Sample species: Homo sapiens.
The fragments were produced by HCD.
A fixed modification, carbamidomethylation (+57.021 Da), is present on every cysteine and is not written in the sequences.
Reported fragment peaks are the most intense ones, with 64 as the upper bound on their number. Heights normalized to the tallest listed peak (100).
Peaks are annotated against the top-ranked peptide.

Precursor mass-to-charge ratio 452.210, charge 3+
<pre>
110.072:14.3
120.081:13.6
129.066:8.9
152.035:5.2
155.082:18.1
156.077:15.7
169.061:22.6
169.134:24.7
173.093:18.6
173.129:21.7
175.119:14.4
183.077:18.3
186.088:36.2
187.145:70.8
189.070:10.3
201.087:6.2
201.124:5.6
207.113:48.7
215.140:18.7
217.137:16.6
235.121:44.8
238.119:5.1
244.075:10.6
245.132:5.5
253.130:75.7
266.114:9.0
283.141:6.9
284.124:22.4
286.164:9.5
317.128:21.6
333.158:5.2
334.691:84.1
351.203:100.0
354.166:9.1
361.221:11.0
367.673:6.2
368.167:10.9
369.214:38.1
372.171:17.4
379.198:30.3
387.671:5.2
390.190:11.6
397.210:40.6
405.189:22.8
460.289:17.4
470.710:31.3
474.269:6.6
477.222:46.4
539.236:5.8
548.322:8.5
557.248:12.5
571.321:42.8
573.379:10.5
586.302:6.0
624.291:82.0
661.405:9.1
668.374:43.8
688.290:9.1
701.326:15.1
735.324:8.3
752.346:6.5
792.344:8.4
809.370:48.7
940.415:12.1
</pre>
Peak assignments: 156.077 -> y(1) +H | 253.130 -> y(2) +P | 390.190 -> y(3) +H | 477.222 -> y(4) +S | 624.291 -> y(5) +F | 752.346 -> y(6) +Q | 809.370 -> y(7) +G | 405.189 -> y(7)++ | 940.415 -> y(8) +M | 470.710 -> y(8)++ | 201.087 -> b(2) +EA | 235.121 -> y(2)-H2O | 735.324 -> y(6)-NH3 | 367.673 -> y(6)-H2O++ | 368.167 -> y(6)-NH3++ | 792.344 -> y(7)-NH3 | 183.077 -> b(2)-H2O | 284.124 -> b(3)-H2O | 397.210 -> b(4)-H2O | 173.093 -> a(2) | 317.128 -> int. MGQ | 333.158 -> int. GQF | 110.072 -> imm(H) | 120.081 -> imm(F)
Putative peptide: EATIMGQFSHPH
Conf.: probable, 90%
Mods: none
Formula: C59H87N17O18S
Calculated monoisotopic mass: 1353.6136 Da
Cleavages seen: 9 of 11
Species: Homo sapiens
Measured neutral mass: 1353.608 Da